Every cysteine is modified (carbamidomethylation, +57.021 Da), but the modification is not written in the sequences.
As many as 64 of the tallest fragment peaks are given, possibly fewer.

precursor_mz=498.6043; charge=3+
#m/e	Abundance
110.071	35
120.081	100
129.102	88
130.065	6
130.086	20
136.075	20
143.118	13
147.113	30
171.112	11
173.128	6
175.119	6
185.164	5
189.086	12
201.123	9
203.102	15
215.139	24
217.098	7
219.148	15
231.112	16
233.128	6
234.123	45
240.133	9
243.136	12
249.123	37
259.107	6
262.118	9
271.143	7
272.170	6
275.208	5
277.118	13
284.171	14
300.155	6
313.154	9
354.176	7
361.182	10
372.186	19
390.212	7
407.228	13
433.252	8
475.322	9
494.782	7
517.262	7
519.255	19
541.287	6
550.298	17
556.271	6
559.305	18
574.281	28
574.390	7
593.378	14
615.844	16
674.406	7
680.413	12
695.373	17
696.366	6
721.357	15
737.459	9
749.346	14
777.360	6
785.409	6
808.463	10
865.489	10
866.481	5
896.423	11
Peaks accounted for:
110.071  H immonium
129.102  y1-H2O
130.086  y1-NH3
147.113  y1
215.139  a2
243.136  b2
284.171  y2
300.155  b3
433.252  y8 2+
541.287  y10 2+
593.378  y5
680.413  y6
808.463  y7
865.489  y8
Proposed sequence: IEGLSEGQSPIVHK
Confidence: 99%
PTMs: none
Calculated monoisotopic mass: 1492.7886 Da
Precursor mass error: +1.7 ppm
Cleavages seen: 9 of 13
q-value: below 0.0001
Precursor neutral mass: 1492.791 Da
Order taken from the database: I1-E2, S5-E6, P10-V12

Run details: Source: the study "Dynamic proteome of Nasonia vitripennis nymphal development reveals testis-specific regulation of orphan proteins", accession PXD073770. The sample was taken from Nasonia vitripennis. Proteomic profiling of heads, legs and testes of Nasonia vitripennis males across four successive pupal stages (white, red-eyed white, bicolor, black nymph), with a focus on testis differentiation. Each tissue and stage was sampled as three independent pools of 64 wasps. Peptides were generated by digestion with trypsin. MS instrument: Q Exactive HF.